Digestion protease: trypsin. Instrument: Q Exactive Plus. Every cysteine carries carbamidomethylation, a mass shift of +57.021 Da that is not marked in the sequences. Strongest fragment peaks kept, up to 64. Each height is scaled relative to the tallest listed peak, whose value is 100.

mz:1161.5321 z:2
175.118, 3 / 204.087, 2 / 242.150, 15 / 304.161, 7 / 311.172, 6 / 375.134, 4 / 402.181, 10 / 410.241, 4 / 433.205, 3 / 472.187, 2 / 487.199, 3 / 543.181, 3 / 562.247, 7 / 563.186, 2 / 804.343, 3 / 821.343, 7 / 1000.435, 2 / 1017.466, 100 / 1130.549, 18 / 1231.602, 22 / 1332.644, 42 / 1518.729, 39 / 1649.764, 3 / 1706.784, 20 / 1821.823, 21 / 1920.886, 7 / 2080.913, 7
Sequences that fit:
#1 IQCVDGMWTTLPVCVEEER 99%
Calculated mass: 2321.0490 Da | Cleavages seen: 15 of 18 | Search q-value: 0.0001 | Order taken from the database: I1-Q2, P12-V13, C14-V15
Interpreted peaks:
175.118,y1
242.150,b2
304.161,y2
375.134,int(CVD)
402.181,b3
433.205,y3
562.247,y4
804.343,b7
821.343,y6
1000.435,y8-17
1017.466,y8
1130.549,y9
1231.602,y10
1332.644,y11
1518.729,y12
1649.764,y13
1706.784,y14
1821.823,y15
1920.886,y16
2080.913,y17